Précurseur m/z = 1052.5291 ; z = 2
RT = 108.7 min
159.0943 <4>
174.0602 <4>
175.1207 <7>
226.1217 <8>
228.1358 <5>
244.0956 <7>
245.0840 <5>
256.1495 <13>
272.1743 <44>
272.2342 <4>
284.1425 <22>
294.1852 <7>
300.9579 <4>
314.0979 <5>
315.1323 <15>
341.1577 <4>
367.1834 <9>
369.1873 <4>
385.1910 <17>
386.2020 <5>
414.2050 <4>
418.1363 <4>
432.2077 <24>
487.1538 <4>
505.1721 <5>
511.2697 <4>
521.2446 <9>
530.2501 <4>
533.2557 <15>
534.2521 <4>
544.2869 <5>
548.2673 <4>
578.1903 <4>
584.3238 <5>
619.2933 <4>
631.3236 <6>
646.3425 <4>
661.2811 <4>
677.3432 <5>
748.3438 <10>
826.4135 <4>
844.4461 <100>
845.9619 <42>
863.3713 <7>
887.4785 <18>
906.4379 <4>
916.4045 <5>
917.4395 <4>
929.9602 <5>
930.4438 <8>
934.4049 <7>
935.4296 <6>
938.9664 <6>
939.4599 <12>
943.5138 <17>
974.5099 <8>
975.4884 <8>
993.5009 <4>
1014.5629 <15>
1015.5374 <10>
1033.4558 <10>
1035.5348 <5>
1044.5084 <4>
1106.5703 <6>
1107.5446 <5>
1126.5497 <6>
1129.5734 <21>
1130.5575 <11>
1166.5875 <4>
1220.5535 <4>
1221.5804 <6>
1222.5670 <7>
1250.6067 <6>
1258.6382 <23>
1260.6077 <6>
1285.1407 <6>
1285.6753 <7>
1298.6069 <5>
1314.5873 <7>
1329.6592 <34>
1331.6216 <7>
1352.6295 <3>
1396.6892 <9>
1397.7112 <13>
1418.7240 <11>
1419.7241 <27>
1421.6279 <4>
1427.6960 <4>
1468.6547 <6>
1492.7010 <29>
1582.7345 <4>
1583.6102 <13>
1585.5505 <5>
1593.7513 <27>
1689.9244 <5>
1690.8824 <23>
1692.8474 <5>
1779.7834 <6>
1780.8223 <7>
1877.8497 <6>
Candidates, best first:
#1 GGIPWTYAEDAVPTLTPC(cam)R | 99%
PTMs: carbamidomethylation on C18; Elemental formula: C94H142N24O29S; Share of listed intensity explained: 39%; Backbone bonds with an ion: 13 of 18; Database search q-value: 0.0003; Measured neutral mass: 2103.044 Da; Peptide ends: one end was not made by the enzyme
Fragment matches: 159.0943: W immonium | 175.1207: y1 | 228.1358: b3 | 367.1834: internal-PWT-H2O | 385.1910: internal-PWT | 432.2077: y3 | 511.2697: b5 | 533.2557: y4 | 619.2933: internal-PWTYA | 646.3425: y5 | 844.4461: y7 | 929.9602: y16-H2O²⁺ | 930.4438: y16-NH3²⁺ | 938.9664: y16²⁺ | 939.4599: y16²⁺ M+1 | 943.5138: y8 | 1014.5629: y9 | 1129.5734: y10 | 1258.6382: y11 | 1260.6077: b12 | 1329.6592: y12 | 1492.7010: y13 | 1593.7513: y14

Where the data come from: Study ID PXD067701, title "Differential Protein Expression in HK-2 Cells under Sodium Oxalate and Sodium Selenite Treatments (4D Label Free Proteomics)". The specimen is from Homo sapiens. The sample: strain: HK-2; material: cells; treatment: sodium oxalate. Proteins were proteolysed with trypsin. MS2 spectra: HCD, acquired on Q Exactive.